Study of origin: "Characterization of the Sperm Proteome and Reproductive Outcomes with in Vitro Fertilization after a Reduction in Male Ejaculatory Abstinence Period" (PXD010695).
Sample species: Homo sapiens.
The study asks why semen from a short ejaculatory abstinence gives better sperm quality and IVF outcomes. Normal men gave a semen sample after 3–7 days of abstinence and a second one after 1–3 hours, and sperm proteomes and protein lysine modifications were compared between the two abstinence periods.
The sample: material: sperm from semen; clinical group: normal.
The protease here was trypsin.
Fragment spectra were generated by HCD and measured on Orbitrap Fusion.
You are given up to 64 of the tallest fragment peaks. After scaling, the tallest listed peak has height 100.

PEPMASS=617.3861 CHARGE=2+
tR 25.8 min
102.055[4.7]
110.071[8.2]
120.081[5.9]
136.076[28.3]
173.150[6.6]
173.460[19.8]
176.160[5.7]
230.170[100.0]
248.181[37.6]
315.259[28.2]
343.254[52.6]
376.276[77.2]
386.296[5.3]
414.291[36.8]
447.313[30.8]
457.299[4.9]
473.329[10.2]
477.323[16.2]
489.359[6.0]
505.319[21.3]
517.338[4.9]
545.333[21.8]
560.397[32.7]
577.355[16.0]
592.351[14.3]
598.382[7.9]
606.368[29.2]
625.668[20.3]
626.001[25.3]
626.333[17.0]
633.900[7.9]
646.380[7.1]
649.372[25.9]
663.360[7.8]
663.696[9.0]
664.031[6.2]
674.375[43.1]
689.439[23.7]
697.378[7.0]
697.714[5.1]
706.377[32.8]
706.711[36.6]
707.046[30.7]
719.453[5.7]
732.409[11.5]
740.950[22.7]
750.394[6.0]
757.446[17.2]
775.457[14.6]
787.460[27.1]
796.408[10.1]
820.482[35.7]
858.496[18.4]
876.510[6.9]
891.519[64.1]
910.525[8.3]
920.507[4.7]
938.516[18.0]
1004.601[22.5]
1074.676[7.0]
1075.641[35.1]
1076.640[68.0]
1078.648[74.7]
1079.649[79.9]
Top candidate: [+229.1629]-LAMELAK[+229.1629]
P(correct): 99%
PTMs: a TMT 6/10/11-plex tag on the N-terminus and a TMT 6/10/11-plex tag on K7 | Chemical formula: C50[13C]8H102N10[15N]2O14S | Calculated mass: 1232.7568 Da | Precursor mass error: +0.7 ppm | Matched intensity: 41% | Cleavages seen: 6 of 6 | Organism: Homo sapiens | Order taken from the database: none
Peak identities: Imm-E at 102.055, intact tag at 230.170, a1 at 315.259, b1 at 343.254, y1 at 376.276, a2 at 386.296, b2 at 414.291, y2 at 447.313, a3 at 517.338, b3 at 545.333, y3 at 560.397, a4 at 646.380, b4 at 674.375, y4 at 689.439, b5 at 787.460, y5 at 820.482, b6 at 858.496, y6 at 891.519